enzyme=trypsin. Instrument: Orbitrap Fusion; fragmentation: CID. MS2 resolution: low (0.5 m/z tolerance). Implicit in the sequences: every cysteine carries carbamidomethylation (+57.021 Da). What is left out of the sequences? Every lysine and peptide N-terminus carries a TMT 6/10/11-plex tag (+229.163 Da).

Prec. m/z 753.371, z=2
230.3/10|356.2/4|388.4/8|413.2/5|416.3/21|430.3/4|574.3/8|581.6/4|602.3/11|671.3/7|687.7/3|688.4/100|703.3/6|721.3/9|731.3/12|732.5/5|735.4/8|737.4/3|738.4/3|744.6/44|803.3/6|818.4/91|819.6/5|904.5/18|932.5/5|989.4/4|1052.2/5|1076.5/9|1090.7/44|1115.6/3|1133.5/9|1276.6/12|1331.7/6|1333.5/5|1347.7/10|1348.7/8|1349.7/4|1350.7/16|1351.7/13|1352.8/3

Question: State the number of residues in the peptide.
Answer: Peptide length = 11 residues.

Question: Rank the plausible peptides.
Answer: WWTDNGSGPTR (prob. 99%)

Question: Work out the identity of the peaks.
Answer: 356.2 (y3-NH3); 388.4 (a1); 413.2 (y4-NH3); 416.3 (b1); 430.3 (y4); 602.3 (b2); 671.3 (y7-NH3); 688.4 (y7); 703.3 (b3); 744.6 (precursor-H2O++); 803.3 (y8); 818.4 (b4); 904.5 (y9); 932.5 (b5); 989.4 (b6); 1076.5 (b7); 1090.7 (y10); 1115.6 (b8-H2O); 1133.5 (b8); 1331.7 (b10)

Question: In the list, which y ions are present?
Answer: y4, y7, y8, y9 and y10.

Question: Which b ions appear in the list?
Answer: b1, b2, b3, b4, b5, b6, b7, b8 and b10.

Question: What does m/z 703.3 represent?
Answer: m/z 703.3 represents b3, namely the first 3 residues (WWT), charge 1+.